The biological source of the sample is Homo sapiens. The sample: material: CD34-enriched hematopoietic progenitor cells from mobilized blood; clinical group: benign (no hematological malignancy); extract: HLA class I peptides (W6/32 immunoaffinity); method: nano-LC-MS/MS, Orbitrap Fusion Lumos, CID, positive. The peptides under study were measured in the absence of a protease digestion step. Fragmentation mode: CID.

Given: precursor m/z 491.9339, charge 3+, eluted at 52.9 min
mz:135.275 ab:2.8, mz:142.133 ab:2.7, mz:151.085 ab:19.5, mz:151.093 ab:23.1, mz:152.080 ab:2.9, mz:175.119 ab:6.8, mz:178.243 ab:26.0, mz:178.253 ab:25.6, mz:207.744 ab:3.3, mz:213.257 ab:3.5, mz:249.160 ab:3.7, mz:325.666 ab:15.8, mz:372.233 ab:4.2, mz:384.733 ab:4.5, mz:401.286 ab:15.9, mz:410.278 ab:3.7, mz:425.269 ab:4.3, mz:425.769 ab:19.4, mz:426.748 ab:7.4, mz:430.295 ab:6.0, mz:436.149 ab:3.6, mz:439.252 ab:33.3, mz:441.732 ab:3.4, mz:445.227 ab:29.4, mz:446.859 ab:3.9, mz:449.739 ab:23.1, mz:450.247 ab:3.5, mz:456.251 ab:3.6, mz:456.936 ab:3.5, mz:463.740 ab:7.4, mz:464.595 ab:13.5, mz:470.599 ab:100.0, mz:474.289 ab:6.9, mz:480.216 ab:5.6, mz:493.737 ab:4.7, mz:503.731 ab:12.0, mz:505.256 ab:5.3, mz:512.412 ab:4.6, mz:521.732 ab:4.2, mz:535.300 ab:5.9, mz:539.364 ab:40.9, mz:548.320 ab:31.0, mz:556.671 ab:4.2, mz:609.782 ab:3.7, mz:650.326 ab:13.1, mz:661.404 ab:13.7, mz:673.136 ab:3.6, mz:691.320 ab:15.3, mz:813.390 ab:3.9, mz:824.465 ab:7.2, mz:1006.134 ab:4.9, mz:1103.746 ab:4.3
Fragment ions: y1 = 175.119, y3 = 401.286, y4 = 548.320, y5 = 661.404, y6 = 824.465, b3 = 372.233, b4 = 535.300, b5 = 650.326, b5(2+) = 325.666, b6 = 813.390, b7(2+) = 463.740, parent-64(3+) = 470.599
Candidate: RSKYDYLM[Oxidation]ILR [99%]
Elemental formula: C66H108N18O18S
Theoretical neutral mass: 1472.7810 Da
Mass error: -0.7 ppm
Cleavages seen: 7 of 10
From protein: Terminal nucleotidyltransferase 5C (TENT5C, Q5VWP2)
Protein's organism: Homo sapiens
Precursor neutral mass: 1472.780 Da